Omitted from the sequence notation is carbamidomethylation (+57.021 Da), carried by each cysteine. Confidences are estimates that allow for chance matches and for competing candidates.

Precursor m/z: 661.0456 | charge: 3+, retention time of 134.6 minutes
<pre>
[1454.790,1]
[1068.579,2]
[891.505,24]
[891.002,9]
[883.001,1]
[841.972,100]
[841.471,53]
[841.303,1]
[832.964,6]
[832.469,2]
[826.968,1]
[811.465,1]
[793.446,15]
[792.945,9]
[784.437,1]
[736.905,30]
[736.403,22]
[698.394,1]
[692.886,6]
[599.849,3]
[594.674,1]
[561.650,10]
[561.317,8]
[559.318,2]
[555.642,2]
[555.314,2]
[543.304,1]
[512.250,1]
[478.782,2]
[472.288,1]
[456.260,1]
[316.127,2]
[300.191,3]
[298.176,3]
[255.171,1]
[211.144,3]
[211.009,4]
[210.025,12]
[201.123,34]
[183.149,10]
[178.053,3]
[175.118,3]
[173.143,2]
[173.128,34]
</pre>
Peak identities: 175.118 -> y(1), 472.288 -> y(4), 559.318 -> y(5), 478.782 -> y(8)++, 543.304 -> y(9)++, 599.849 -> y(10)++, 692.886 -> y(11)++, 736.403 -> y(12)++, 792.945 -> y(13)++, 841.471 -> y(14)++, 561.317 -> y(14)+++, 891.002 -> y(15)++, 201.123 -> b(2), 300.191 -> b(3), 698.394 -> y(6)-NH3, 1068.579 -> y(9)-NH3, 784.437 -> y(13)-NH3++, 832.469 -> y(14)-H2O++, 832.964 -> y(14)-NH3++, 173.128 -> a(2), 183.149 -> internal-PL-CO, 211.144 -> internal-PL, 298.176 -> internal-PLS, 561.650 -> y(14)+++ isotope, 736.905 -> y(12)++ isotope, 793.446 -> y(13)++ isotope, 841.972 -> y(14)++ isotope
Candidate sequences:
1. TVVPLSWLEQLRSPSLR 99%
Matched intensity: 86% | Bond coverage: 11 of 16 | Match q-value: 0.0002 | Measured neutral mass: 1980.115 Da | Residues the ladder does not order: T1-V2, Q10-R12, P14-L16

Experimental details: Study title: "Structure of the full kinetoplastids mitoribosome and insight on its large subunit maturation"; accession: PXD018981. The study covers Leishmania tarentolae and Trypanosoma cruzi cruzi. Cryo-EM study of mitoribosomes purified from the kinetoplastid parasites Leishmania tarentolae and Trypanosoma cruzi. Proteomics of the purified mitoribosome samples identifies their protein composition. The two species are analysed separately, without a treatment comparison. The proteins had been digested by trypsin. The peptides were measured on Q Exactive.